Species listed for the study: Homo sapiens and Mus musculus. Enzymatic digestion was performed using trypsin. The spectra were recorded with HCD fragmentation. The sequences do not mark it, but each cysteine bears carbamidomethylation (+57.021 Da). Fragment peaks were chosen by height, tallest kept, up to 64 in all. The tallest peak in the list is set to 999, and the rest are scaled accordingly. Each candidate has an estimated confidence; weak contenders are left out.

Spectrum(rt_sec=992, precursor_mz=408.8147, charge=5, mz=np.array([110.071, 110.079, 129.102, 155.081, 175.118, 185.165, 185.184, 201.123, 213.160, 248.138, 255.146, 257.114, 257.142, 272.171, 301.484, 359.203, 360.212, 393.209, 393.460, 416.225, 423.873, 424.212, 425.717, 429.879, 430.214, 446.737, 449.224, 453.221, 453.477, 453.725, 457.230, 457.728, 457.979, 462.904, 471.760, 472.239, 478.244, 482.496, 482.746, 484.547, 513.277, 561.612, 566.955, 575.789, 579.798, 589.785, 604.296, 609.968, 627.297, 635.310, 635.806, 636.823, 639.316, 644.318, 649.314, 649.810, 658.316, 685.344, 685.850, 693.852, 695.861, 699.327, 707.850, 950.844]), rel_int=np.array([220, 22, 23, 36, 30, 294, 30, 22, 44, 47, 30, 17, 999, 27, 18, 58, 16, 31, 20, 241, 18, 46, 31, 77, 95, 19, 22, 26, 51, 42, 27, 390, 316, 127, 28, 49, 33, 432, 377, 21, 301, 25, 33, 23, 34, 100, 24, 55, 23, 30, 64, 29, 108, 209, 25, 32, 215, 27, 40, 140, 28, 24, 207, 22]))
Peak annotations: 175.118 = y1 +R; 272.171 = y2 +P; 359.203 = y3 +S; 416.225 = y4 +G; 513.277 = y5 +P; 257.142 = y5++; 566.955 = y16+++; 609.968 = y17+++ +E; 213.160 = b2 +LV; 695.861 = b13++; 255.146 = y2-NH3; 248.138 = y5-H2O++; 185.165 = a2; 110.071 = imm. H
Call: LVEEDRIGRAHGGHPGSPR (prob. 90%)
Elemental formula: C85H138N32O27
Calculated monoisotopic mass: 2039.0409 Da
Bonds covered: 8 of 18
Species: Mus musculus
Order not fixed by the main ion series: L1-V2, E4-G13